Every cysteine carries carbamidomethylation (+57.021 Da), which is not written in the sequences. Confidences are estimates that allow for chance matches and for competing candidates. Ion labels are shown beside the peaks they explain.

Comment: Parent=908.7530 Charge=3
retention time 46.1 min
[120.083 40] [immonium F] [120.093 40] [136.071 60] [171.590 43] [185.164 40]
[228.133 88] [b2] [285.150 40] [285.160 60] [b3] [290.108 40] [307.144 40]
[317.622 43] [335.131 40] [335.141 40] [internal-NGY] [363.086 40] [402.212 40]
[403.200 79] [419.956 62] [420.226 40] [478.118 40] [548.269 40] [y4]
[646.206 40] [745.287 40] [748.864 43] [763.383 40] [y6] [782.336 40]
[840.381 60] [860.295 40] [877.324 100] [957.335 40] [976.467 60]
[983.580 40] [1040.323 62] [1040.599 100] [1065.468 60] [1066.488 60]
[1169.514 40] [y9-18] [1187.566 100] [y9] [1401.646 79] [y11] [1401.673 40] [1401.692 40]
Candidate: LNGYLVSDCDSVDVFYNSQHYTK [low, 45%]; LNGYIVSDCDSVDVFYNSQHYTK [low, 45%]
Leucine and isoleucine cannot be told apart here.
Precursor neutral mass: 2723.237 Da

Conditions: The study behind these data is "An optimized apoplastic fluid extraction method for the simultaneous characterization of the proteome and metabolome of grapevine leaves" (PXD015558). Sample origin: Vitis vinifera. The sample: material: leaf apoplastic fluid; extract: apoplastic proteins, methanol/ammonium acetate precipitated, in-gel trypsin digest. The protease used was trypsin. The mass spectrometer was TripleTOF 6600.